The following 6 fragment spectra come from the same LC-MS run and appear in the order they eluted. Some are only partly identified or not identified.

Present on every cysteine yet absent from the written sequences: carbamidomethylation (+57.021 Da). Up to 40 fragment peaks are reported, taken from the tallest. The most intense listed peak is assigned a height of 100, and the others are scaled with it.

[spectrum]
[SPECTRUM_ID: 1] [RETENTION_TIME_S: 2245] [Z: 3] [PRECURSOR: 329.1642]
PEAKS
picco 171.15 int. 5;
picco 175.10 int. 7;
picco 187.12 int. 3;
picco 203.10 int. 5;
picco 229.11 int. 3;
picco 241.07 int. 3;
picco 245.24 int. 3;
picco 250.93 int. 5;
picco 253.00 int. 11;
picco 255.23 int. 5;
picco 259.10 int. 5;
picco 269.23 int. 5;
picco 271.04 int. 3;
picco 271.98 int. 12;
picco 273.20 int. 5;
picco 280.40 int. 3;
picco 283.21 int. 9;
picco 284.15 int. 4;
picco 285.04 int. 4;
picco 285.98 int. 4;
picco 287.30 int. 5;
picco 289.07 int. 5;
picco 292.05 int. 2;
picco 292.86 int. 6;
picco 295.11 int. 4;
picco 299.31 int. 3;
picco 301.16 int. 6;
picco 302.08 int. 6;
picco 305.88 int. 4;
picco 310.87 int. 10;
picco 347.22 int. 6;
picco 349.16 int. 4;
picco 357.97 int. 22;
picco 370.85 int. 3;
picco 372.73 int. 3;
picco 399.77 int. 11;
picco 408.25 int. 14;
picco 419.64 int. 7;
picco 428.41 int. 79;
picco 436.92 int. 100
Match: unknown

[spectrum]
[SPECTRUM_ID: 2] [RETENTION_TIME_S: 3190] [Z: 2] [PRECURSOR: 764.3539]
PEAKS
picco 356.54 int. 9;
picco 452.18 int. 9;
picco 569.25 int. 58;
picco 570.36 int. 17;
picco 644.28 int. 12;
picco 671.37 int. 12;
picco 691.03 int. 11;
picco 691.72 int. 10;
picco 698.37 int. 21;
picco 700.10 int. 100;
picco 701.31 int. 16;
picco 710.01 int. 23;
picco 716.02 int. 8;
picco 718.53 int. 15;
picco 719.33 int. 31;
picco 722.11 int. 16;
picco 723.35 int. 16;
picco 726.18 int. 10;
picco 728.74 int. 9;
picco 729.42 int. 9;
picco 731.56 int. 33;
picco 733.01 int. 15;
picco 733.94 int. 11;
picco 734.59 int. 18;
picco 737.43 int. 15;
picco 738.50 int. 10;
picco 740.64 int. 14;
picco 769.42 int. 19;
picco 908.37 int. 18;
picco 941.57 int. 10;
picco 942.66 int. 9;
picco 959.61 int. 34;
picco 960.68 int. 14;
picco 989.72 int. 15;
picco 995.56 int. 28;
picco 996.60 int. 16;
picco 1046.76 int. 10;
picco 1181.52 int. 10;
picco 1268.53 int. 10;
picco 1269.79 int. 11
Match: ELSWSRAESFCR, probability 90%
Error: -0.2 ppm
Explained intensity: 46%
Explained peaks:
569.25 → y4
698.37 → y5
769.42 → y6
700.10 → y11++
959.61 → b8
995.56 → y8-NH3
1181.52 → y9-NH3
1268.53 → y10-NH3
941.57 → b8-H2O
570.36 → y4 isotope
960.68 → b8 isotope
996.60 → y8-NH3 isotope

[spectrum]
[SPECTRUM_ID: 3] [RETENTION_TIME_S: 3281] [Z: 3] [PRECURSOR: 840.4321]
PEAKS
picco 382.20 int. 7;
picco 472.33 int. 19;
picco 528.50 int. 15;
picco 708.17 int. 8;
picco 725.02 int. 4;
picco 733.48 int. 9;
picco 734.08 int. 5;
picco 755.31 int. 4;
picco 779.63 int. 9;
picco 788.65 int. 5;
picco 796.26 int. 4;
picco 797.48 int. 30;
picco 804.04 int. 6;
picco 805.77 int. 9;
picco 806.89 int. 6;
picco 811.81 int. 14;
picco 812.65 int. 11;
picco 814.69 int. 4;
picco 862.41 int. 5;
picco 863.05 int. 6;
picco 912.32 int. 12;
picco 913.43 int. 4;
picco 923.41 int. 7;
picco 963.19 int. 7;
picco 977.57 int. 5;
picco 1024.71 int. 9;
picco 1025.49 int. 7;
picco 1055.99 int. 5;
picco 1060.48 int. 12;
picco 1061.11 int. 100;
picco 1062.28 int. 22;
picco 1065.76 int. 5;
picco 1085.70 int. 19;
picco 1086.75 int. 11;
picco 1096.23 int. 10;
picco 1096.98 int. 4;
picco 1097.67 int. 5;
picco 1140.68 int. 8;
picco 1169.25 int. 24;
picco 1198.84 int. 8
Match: SPGSAPVTVIYYNDKRPSDIPSR, probability 90%
Error: -2.8 ppm
Explained intensity: 23%
Explained peaks:
472.33 → y4
862.41 → y14++
912.32 → y15++
1060.48 → y18++
1096.23 → y19++
811.81 → y22+++
796.26 → b9
923.41 → b17++
1024.71 → b19++
382.20 → b5-H2O
805.77 → y13++ or y22-H2O+++

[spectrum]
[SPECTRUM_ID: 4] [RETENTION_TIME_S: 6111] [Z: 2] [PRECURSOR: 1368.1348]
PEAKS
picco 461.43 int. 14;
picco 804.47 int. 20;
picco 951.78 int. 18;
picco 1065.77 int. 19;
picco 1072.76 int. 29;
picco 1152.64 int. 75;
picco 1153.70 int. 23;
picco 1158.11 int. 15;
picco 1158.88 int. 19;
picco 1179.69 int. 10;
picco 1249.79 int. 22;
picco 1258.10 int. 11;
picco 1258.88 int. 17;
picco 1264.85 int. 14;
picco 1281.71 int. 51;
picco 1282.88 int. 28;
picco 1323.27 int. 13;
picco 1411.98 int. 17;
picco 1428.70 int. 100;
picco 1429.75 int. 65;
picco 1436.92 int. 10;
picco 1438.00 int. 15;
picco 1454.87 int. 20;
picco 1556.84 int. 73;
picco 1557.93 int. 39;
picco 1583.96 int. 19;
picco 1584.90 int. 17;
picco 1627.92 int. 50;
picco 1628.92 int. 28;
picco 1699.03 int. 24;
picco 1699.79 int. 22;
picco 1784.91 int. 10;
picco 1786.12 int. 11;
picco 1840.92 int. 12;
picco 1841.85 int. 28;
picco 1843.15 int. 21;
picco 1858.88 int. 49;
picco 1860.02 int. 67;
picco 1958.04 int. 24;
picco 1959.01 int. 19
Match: GYSLGNWVCAAKFESNFNTQATNR, probability 99%
Error: -0.3 ppm
Explained intensity: 85%
Explained peaks:
461.43 → y4
804.47 → y7
951.78 → y8
1065.77 → y9
1152.64 → y10
1281.71 → y11
1428.70 → y12
1556.84 → y13
1627.92 → y14
1699.03 → y15
1858.88 → y16
1958.04 → y17
1072.76 → y18++
1158.11 → y20++
1258.10 → y22++
1179.69 → b11
1454.87 → b13
1583.96 → b14
1784.91 → b16
1840.92 → y16-H2O
1841.85 → y16-NH3
1436.92 → b13-H2O
1153.70 → y10 isotope
1282.88 → y11 isotope
1429.75 → y12 isotope
1557.93 → y13 isotope
1584.90 → b14 isotope
1628.92 → y14 isotope
1860.02 → y16 isotope
1959.01 → y17 isotope

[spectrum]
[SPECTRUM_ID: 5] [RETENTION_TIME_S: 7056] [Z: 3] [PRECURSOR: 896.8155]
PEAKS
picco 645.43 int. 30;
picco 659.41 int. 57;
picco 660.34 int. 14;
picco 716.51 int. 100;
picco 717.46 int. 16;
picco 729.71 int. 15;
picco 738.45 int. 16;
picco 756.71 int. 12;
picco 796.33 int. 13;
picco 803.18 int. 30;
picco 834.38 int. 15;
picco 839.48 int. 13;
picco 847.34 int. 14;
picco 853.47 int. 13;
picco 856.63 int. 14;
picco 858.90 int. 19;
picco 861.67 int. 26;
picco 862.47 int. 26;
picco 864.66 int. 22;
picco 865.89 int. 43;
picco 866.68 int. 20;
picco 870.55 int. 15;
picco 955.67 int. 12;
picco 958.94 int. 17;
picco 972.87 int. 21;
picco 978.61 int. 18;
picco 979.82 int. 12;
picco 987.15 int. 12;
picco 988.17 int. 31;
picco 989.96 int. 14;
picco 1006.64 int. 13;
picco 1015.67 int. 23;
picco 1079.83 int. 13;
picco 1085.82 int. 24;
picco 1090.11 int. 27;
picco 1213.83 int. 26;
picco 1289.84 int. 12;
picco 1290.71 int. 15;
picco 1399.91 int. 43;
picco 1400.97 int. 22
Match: VVSNFILQALQGEPLTVYGPGTQTR, probability 90%
Error: -1.3 ppm
Explained intensity: 48%
Explained peaks:
659.41 → y6
716.51 → y7
978.61 → y9
1289.84 → y12
645.43 → y12++
738.45 → y14++
958.94 → y18++
1085.82 → b10
1213.83 → b11
1399.91 → b13
987.15 → b18++
955.67 → b9-NH3
847.34 → b16-H2O++
660.34 → y6 isotope
717.46 → y7 isotope
1400.97 → b13 isotope

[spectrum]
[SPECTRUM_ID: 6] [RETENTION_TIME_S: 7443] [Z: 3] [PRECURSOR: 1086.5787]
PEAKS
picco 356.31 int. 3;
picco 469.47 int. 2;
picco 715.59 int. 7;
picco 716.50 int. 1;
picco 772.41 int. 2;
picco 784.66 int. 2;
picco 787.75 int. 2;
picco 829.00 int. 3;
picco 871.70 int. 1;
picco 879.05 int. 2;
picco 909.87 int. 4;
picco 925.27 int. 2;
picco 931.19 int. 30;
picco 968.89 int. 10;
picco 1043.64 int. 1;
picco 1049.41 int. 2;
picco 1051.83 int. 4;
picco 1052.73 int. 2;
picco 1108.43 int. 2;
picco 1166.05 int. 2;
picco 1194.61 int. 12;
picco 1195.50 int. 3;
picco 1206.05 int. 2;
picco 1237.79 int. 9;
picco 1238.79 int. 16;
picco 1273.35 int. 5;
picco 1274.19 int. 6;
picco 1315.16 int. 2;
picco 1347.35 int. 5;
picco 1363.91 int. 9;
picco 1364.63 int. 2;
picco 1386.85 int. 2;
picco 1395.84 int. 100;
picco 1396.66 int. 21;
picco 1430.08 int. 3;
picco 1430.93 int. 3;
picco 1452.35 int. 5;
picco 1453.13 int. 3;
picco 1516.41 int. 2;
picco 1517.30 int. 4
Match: ILELPFASGDLSM(ox)LVLLPDEVSDLERIEK, probability 90%
Error: -0.3 ppm
Explained intensity: 16%
Explained peaks:
1430.08 → y12
715.59 → y12++
1051.83 → y18++
1194.61 → y21++
1237.79 → y22++
1273.35 → y23++
356.31 → b3
469.47 → b4
1043.64 → b10

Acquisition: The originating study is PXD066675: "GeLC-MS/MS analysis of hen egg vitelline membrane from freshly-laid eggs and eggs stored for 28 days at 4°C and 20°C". Material from Gallus gallus was analysed. The study asks how the proteome of the hen egg vitelline membrane changes during 28 days of egg storage at 4 °C and at 20 °C. Membranes from freshly laid eggs and from stored eggs were pooled (six pools of four eggs per condition) and analysed by label-free GeLC-MS/MS in technical triplicate. Recorded for this sample: strain: Lohmann Tradition laying hens; material: egg vitelline membrane; time: 28 days storage; treatment: storage at 20 °C. Digestion enzyme: trypsin. Source instrument: LTQ Orbitrap Velos. Fragment masses are of low resolution, good to about 0.5 m/z.